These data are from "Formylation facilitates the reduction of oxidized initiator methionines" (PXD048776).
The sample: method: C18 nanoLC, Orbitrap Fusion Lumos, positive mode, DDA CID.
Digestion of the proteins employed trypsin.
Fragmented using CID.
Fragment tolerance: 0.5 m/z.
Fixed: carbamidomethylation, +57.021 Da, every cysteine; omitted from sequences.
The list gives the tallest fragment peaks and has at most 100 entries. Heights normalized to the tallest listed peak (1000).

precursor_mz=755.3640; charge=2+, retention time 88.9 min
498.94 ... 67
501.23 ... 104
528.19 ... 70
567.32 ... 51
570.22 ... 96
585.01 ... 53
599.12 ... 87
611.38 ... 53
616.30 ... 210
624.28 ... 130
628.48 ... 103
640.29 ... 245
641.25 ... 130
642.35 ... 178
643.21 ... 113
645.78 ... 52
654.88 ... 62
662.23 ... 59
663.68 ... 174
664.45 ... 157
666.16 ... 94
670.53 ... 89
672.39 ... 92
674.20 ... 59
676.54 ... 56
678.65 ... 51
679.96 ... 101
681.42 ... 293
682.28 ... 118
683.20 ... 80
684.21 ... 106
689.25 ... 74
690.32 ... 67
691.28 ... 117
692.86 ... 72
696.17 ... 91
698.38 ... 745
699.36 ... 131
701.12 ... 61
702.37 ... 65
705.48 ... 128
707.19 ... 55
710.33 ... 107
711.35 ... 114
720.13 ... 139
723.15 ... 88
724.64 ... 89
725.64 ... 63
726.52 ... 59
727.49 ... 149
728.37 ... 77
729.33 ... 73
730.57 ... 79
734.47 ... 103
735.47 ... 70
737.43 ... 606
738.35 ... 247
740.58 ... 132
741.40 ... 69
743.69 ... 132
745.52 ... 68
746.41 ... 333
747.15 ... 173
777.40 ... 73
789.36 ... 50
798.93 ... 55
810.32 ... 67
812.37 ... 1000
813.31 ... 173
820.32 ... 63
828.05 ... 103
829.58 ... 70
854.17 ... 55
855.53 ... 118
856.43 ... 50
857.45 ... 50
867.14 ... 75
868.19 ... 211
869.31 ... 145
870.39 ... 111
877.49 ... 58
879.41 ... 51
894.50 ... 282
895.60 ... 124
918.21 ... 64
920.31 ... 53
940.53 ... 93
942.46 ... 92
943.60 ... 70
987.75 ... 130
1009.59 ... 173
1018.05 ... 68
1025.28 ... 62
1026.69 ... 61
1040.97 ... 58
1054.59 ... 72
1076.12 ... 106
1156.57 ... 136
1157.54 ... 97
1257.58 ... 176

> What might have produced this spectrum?
VQLDNQPVDFTSF
Conf.: 0.99

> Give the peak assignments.
501.23 y4; 616.30 y5; 812.37 y7; 940.53 y8; 1054.59 y9; 570.22 b5; 698.38 b6; 894.50 b8; 1009.59 b9; 1156.57 b10; 1257.58 b11; 777.40 b7-H2O; 877.49 b8-NH3; 746.41 precursor-H2O++; 699.36 b6 isotope; 813.31 y7 isotope; 895.60 b8 isotope; 1157.54 b10 isotope

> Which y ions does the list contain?
y4, y5, y7, y8 and y9.

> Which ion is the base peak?
You are looking at y7 at m/z 812.37, which corresponds to the last 7 residues (PVDFTSF), charge 1+.